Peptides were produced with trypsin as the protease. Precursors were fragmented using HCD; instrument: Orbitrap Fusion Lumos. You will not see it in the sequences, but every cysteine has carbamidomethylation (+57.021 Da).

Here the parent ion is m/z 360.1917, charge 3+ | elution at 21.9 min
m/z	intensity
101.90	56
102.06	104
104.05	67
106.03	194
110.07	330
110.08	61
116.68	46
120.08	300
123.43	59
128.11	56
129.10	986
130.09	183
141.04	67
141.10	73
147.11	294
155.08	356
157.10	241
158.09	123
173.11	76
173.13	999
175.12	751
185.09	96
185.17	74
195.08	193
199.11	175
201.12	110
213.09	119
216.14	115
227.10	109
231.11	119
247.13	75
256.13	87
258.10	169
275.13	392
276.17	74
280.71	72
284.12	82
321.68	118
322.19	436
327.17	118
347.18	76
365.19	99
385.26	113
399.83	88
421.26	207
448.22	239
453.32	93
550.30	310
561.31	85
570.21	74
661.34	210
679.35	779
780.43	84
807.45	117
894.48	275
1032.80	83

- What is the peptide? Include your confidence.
  SPSKEEVFR
Reliability: firm

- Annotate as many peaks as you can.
  immonium E at 102.06, immonium F at 120.08, a2 at 157.10, y1-NH3 at 158.09, y1 at 175.12, b2 at 185.09, b5-H2O^2 at 256.13, y2 at 322.19, y3 at 421.26, y4 at 550.30, y5-H2O at 661.34, y5 at 679.35, y6 at 807.45, y7 at 894.48

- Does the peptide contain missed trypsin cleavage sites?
  Yes, 1; the enzyme did not cut after K4.

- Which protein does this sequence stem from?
  Oxygen-dependent coproporphyrinogen-III oxidase, mitochondrial (CPOX, P36551), residues 344 to 352.

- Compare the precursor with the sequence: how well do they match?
  Calc. m/z 360.1891, error +7.2 ppm.

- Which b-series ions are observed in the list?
  b2.